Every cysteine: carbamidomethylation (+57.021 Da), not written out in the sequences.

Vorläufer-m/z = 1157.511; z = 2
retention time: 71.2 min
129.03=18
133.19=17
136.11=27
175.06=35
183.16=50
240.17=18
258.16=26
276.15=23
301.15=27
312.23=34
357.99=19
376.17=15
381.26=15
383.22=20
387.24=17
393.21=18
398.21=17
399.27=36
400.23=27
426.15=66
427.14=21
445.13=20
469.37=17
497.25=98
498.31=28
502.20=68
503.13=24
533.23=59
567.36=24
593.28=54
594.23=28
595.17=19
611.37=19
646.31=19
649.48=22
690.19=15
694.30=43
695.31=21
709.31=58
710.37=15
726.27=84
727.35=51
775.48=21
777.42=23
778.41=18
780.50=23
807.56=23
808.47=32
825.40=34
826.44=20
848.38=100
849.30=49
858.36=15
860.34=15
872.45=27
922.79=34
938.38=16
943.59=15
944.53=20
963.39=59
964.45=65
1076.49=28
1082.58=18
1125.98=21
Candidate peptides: {"[-17.0265]-QTYCGPIGAEYM[+15.9949]HITSTEEK": "90%"}
Share of listed intensity explained: 17% | Bonds covered: 7 of 19 | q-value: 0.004 | Observed mass: 2313.007 Da
Identified fragments: y2 at 276.15; y6 at 694.30; y7 at 807.56; y8 at 944.53; b3 at 376.17; b6 at 690.19; b8 at 860.34; y1-H2O at 129.03; y2-H2O at 258.16; y3-H2O at 387.24; a7 at 775.48; y5 or b5 at 593.28; imm(Y) at 136.11; y6 M+1 at 695.31

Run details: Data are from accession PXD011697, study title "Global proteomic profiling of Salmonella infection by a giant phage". Sample species: Salmonella phage SPN3US. Sample conditions: material: cells; medium: M9CA medium with glucose. Digestion of the proteins employed trypsin. The mass spectrometer used for acquisition was Orbitrap Fusion Lumos. Expect fragment mass errors of up to 0.5 m/z.